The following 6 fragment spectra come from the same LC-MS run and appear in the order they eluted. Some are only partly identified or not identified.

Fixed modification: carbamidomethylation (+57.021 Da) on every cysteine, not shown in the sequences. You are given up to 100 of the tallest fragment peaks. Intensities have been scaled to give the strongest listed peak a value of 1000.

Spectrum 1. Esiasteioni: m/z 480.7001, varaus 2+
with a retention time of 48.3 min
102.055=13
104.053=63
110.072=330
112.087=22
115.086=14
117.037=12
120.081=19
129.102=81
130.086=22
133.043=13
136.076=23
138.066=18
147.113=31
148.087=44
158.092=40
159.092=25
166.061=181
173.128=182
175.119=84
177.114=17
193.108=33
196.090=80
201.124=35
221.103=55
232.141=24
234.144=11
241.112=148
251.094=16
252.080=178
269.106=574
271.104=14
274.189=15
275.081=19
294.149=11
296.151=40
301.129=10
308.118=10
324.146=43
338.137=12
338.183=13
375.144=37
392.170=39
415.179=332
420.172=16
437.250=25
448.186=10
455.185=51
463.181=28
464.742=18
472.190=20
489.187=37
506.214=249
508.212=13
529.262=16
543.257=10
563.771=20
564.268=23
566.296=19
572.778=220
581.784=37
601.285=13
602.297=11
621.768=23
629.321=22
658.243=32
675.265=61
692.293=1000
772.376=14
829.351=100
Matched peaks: 175.119 -> y1 +R, 232.141 -> y2 +G, 392.170 -> y3 +C, 506.214 -> y4 +N, 692.293 -> y5 +W, 829.351 -> y6 +H, 415.179 -> y6^2, 269.106 -> b2 +MH, 455.185 -> b3 +W, 158.092 -> y1-NH3, 375.144 -> y3-NH3, 489.187 -> y4-NH3, 675.265 -> y5-NH3, 338.137 -> y5-NH3^2, 251.094 -> b2-H2O, 241.112 -> a2, 472.190 -> precursor-NH3^2, 275.081 -> internal-NC, 296.151 -> internal-HW-CO, 301.129 -> internal-WN, 324.146 -> internal-HW, 104.053 -> M immonium, 110.072 -> H immonium, 112.087 -> R-NH3 immonium, 133.043 -> C(cam) immonium, 159.092 -> W immonium
Interpretation: MHWNCGR (99%)

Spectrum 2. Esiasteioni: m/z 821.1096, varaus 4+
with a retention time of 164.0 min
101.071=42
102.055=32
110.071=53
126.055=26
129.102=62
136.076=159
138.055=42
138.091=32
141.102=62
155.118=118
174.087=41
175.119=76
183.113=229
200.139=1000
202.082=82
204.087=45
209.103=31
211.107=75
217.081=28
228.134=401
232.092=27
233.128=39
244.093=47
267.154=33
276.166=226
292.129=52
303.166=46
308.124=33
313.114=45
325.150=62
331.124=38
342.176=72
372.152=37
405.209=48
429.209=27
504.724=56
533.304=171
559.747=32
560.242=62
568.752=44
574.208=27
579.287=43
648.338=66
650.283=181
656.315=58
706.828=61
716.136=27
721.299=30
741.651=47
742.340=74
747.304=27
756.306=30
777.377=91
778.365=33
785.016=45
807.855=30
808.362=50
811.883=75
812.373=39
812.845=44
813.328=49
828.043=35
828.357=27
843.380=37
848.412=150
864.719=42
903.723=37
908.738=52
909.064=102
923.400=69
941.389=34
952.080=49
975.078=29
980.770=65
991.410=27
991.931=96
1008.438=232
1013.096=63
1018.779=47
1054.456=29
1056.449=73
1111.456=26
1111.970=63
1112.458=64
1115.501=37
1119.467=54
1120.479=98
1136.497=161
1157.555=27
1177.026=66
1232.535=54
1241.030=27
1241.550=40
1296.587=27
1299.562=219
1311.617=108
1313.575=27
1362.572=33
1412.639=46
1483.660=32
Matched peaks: 175.119 -> y1 +R, 276.166 -> y2 +T, 405.209 -> y3 +E, 533.304 -> y4 +K, 267.154 -> y4^2, 648.338 -> y5 +D, 777.377 -> y6 +E, 848.412 -> y7 +A, 1008.438 -> y8 +C, 504.724 -> y8^2, 1136.497 -> y9 +Q, 568.752 -> y9^2, 650.283 -> y10^2 +Y, 1412.639 -> y11 +I, 706.828 -> y11^2, 1483.660 -> y12 +A, 742.340 -> y12^2, 807.855 -> y13^2 +M, 843.380 -> y14^2 +A, 923.400 -> y15^2 +C, 1056.449 -> y17^2 +EH, 1120.479 -> y18^2 +Q, 1177.026 -> y19^2 +L, 785.016 -> y19^3, 1241.030 -> y20^2 +Q, 1362.572 -> y22^2 +NE, 908.738 -> y22^3, 980.770 -> y24^3 +SE, 1018.779 -> y25^3 +N, 228.134 -> b2 +NL, 342.176 -> b3 +N, 429.209 -> b4 +S, 1299.562 -> b11, 991.931 -> b17^2, 991.410 -> y8-NH3, 1119.467 -> y9-NH3, 559.747 -> y9-H2O^2, 560.242 -> y9-NH3^2, 1111.456 -> y18-H2O^2, 1111.970 -> y18-NH3^2, 1232.535 -> y20-NH3^2, 1296.587 -> y21-H2O^2, 211.107 -> b2-NH3, 325.150 -> b3-NH3, 200.139 -> a2, 174.087 -> internal-NS-CO, 202.082 -> internal-NS, 217.081 -> internal-SE, 244.093 -> internal-EN, 292.129 -> internal-YQ, 313.114 -> internal-NSE-H2O, 331.124 -> internal-NSE, 372.152 -> internal-NEQ, 101.071 -> Q immonium, 102.055 -> E immonium, 110.071 -> H immonium, 136.076 -> Y immonium, 808.362 -> y13^2 isotope, 909.064 -> y22^3 isotope
Interpretation: NLNSENEQLQEHCAMAIYQCAEDKETR (99%)

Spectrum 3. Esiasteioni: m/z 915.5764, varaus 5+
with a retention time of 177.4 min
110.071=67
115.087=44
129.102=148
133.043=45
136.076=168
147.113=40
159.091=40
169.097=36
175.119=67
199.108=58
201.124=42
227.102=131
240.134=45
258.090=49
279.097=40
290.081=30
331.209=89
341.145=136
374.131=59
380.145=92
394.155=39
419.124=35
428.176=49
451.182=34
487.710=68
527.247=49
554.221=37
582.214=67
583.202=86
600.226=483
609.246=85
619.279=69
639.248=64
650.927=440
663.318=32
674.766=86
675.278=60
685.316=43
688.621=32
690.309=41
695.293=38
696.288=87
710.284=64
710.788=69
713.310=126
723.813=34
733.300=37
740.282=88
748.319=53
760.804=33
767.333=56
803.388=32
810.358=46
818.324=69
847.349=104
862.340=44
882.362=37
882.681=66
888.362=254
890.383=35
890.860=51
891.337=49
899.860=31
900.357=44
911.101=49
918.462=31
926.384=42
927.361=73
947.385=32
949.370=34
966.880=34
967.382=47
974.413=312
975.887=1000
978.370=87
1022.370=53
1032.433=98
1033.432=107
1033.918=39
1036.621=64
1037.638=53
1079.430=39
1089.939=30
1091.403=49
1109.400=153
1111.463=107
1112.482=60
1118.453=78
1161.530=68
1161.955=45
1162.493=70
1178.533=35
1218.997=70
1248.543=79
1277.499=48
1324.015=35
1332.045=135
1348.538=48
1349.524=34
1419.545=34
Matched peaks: 175.119 -> y1 +R, 619.279 -> y4 +HFC, 748.319 -> y5 +E, 974.413 -> y7 +PE, 487.710 -> y7^2, 1111.463 -> y8 +H, 723.813 -> y11^2 +STF, 767.333 -> y12^2 +S, 847.349 -> y13^2 +C, 927.361 -> y14^2 +C, 975.887 -> y15^2 +P, 650.927 -> y15^3, 1032.433 -> y16^2 +I, 688.621 -> y16^3, 1089.939 -> y17^2 +D, 1118.453 -> y18^2 +G, 1161.955 -> y19^2 +S, 1218.997 -> y20^2 +N, 1332.045 -> y22^2 +PE, 888.362 -> y22^3, 733.300 -> b5, 862.340 -> b6 +E, 1022.370 -> b7 +C, 1109.400 -> b8 +S, 1277.499 -> b10 +PA, 639.248 -> b10^2, 1348.538 -> b11 +A, 674.766 -> b11^2, 1419.545 -> b12 +A, 710.284 -> b12^2, 760.804 -> b13^2 +T, 818.324 -> b14^2 +D, 899.860 -> b15^2 +Y, 966.880 -> y15-H2O^2, 967.382 -> y15-NH3^2, 1091.403 -> b8-H2O, 890.860 -> b15-H2O^2, 891.337 -> b15-NH3^2, 947.385 -> b16-H2O^2, 169.097 -> internal-PA, 199.108 -> internal-PE-CO, 227.102 -> internal-PE, 240.134 -> internal-PAA, 258.090 -> internal-PC, 279.097 -> internal-DY, 290.081 -> internal-EC, 341.145 -> internal-PEN, 374.131 -> internal-NSGD, 380.145 -> internal-TDY, 419.124 -> internal-ECE, 428.176 -> internal-PENS, 451.182 -> internal-ATDY, 527.247 -> internal-PAAATD, 600.226 -> internal-PENSGD, 110.071 -> H immonium, 133.043 -> C(cam) immonium, 136.076 -> Y immonium, 159.091 -> W immonium, 710.788 -> b12^2 isotope, 900.357 -> b15^2 isotope
Interpretation: KWECEECSPAAATDYIPENSGDIPCCSSTFHPEEHFCR (99%)

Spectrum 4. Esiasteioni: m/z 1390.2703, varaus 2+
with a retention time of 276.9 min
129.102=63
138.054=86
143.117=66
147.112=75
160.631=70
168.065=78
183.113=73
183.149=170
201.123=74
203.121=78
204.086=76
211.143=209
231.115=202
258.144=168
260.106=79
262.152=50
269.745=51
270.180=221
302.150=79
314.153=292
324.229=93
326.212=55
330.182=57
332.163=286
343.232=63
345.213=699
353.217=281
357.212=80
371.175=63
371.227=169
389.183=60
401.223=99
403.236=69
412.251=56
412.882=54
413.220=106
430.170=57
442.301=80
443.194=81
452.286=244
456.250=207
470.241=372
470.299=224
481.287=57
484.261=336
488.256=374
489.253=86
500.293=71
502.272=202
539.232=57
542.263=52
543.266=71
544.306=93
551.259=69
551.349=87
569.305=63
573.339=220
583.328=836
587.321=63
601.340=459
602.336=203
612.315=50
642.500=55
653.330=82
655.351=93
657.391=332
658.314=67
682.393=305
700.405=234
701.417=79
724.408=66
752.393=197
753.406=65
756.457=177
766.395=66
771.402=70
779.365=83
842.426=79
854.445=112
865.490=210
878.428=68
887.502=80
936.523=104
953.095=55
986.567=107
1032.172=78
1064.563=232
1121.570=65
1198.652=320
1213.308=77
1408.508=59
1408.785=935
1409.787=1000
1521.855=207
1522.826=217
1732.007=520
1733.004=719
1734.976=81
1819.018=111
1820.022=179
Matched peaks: 147.112 -> y1 +K, 345.213 -> y3 +PT, 544.306 -> y5 +AQ, 657.391 -> y6 +L, 756.457 -> y7 +V, 887.502 -> y8 +M, 986.567 -> y9 +V, 1198.652 -> y11 +PD, 1408.785 -> y13 +PL, 1521.855 -> y14 +L, 1732.007 -> y16 +PI, 1819.018 -> y17 +S, 231.115 -> b2 +MV, 332.163 -> b3 +T, 488.256 -> b5 +VG, 601.340 -> b6 +I, 700.405 -> b7 +V, 129.102 -> y1-H2O, 456.250 -> y4-NH3, 314.153 -> b3-H2O, 413.220 -> b4-H2O, 470.241 -> b5-H2O, 583.328 -> b6-H2O, 682.393 -> b7-H2O, 842.426 -> b8-H2O, 203.121 -> a2, 573.339 -> a6, 183.113 -> internal-VT-H2O, 183.149 -> internal-PI-CO, 201.123 -> internal-VT, 211.143 -> internal-PI, 258.144 -> internal-TVG, 260.106 -> internal-VC, 270.180 -> internal-VGI, 324.229 -> internal-PIL, 330.182 -> internal-VMV, 357.212 -> internal-VTVG, 371.227 -> internal-TVGI, 443.194 -> internal-PDVM, 542.263 -> internal-PDVMV, 653.330 -> internal-PLPDVM, 655.351 -> internal-PDVMVL, 1409.787 -> y13 isotope, 1733.004 -> y16 isotope, 1820.022 -> y17 isotope
Interpretation: MVTVGIVCTSPILPLPDVMVLAQPTK (90%)

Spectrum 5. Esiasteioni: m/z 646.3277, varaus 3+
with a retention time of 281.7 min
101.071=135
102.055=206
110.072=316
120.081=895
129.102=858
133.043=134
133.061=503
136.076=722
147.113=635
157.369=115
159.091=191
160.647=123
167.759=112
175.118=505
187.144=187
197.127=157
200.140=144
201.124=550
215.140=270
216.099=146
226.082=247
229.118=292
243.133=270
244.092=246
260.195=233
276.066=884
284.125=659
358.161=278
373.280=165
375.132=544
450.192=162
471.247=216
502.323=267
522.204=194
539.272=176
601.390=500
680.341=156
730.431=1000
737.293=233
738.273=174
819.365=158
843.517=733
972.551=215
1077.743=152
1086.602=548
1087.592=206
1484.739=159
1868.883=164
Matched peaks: 147.113 -> y1 +K, 260.195 -> y2 +L, 373.280 -> y3 +L, 187.144 -> y3^2, 502.323 -> y4 +E, 601.390 -> y5 +V, 730.431 -> y6 +E, 843.517 -> y7 +L, 972.551 -> y8 +E, 1086.602 -> y9 +N, 276.066 -> b2 +DC, 375.132 -> b3 +V, 522.204 -> b4 +F, 737.293 -> b6 +NT, 129.102 -> y1-H2O, 197.127 -> internal-TL-H2O, 201.124 -> internal-EV-CO, 215.140 -> internal-TL, 216.099 -> internal-NT, 226.082 -> internal-NE-H2O, 229.118 -> internal-EV, 243.133 -> internal-EL, 244.092 -> internal-NE, 358.161 -> internal-EVE, 471.247 -> internal-ELEV, 102.055 -> E immonium, 120.081 -> F immonium, 133.043 -> C(cam) immonium
Interpretation: DCVFNTLNELEVELLK via the M+1 peak (75%) or DCVFN(+0.98)TLNELEVELLK (10%) or another sequence or form (15%)
Deamidation and a 13C precursor both add about 1 Da.

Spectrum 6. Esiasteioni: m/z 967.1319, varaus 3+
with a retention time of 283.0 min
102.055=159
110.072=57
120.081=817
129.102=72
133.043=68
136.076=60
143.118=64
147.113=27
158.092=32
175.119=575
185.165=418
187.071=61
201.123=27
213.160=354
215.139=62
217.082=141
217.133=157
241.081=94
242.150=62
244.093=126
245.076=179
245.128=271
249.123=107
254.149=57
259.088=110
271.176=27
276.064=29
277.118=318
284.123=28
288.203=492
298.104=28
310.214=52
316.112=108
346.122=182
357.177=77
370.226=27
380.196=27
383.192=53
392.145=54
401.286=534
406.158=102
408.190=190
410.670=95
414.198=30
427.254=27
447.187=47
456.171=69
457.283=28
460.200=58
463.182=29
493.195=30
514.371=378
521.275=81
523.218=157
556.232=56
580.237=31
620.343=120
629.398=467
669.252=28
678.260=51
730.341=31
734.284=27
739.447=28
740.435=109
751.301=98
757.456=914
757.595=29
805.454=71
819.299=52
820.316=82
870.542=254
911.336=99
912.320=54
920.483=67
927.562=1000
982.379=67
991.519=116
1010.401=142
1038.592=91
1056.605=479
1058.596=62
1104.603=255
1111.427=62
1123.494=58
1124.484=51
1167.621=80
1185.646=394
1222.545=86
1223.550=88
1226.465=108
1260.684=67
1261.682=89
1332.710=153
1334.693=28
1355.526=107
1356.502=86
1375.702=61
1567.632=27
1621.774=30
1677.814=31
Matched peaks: 175.119 -> y1 +R, 288.203 -> y2 +L, 401.286 -> y3 +I, 514.371 -> y4 +I, 629.398 -> y5 +D, 757.456 -> y6 +Q, 870.542 -> y7 +I, 927.562 -> y8 +G, 1056.605 -> y9 +E, 1185.646 -> y10 +E, 1332.710 -> y11 +F, 213.160 -> b2 +IV, 310.214 -> b3 +P, 457.283 -> b4 +F, 620.343 -> b5 +Y, 1123.494 -> b10, 1222.545 -> b11 +V, 158.092 -> y1-NH3, 271.176 -> y2-NH3, 739.447 -> y6-H2O, 740.435 -> y6-NH3, 370.226 -> y6-H2O^2, 1038.592 -> y9-H2O, 185.165 -> a2, 187.071 -> internal-EG, 201.123 -> internal-VT, 217.082 -> internal-TD, 217.133 -> internal-PF-CO, 242.150 -> internal-IQ, 244.093 -> internal-QD, 245.076 -> internal-DE, 245.128 -> internal-PF, 249.123 -> internal-EF-CO, 277.118 -> internal-EF, 298.104 -> internal-EEG-H2O, 316.112 -> internal-EEG, 346.122 -> internal-TDE, 357.177 -> internal-IQD, 392.145 -> internal-DEF, 406.158 -> internal-EFE, 408.190 -> internal-PFY, 414.198 -> internal-GIQD, 463.182 -> internal-FEEG, 493.195 -> internal-TDEF, 523.218 -> internal-PFYN(+0.98), 580.237 -> internal-PFYN(+0.98)G, 102.055 -> E immonium, 120.081 -> F immonium, 133.043 -> C(cam) immonium, 136.076 -> Y immonium, 1223.550 -> b11 isotope
Interpretation: IVPFYN(+0.98)GGNCVTDEFEEGIQDIILR (80%) or IVPFYNGGN(+0.98)CVTDEFEEGIQDIILR (20%)
These differ only in where the modification sits.

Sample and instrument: The sample comes from Homo sapiens. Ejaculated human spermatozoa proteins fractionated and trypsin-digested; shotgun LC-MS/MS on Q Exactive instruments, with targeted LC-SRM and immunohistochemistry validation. Experimental condition: material: ejaculated spermatozoa. Enzyme used for proteolysis: trypsin. Acquired with HCD fragmentation.